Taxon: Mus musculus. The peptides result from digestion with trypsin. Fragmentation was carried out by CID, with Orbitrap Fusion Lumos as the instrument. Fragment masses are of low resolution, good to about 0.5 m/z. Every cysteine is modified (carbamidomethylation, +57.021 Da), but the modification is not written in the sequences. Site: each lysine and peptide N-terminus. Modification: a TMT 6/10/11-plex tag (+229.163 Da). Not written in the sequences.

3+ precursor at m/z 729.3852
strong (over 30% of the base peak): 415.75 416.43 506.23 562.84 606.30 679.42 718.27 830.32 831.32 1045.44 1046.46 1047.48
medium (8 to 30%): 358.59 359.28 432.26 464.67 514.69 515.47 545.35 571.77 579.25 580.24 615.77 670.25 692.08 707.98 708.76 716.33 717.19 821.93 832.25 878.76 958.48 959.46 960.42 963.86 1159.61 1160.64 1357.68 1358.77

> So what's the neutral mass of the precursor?
The value is 2185.134 Da, the product of (m/z − 1.00728) and 3.

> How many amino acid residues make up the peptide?
The peptide has 18 residues.

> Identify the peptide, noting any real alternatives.
EGYHNPTISGENLIGLSR (confident, 99%)

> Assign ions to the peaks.
358.59 (b4++) | 415.75 (b5++) | 432.26 (y4) | 464.67 (b6++) | 545.35 (y5) | 571.77 (b8++ or y11-NH3++) | 579.25 (b3) | 606.30 (b9-H2O++ or b9-NH3++) | 707.98 (b11++) | 716.33 (b4) | 830.32 (b5) | 958.48 (y9) | 1045.44 (y10)

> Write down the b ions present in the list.
b3, b4, b5, b6 and b11.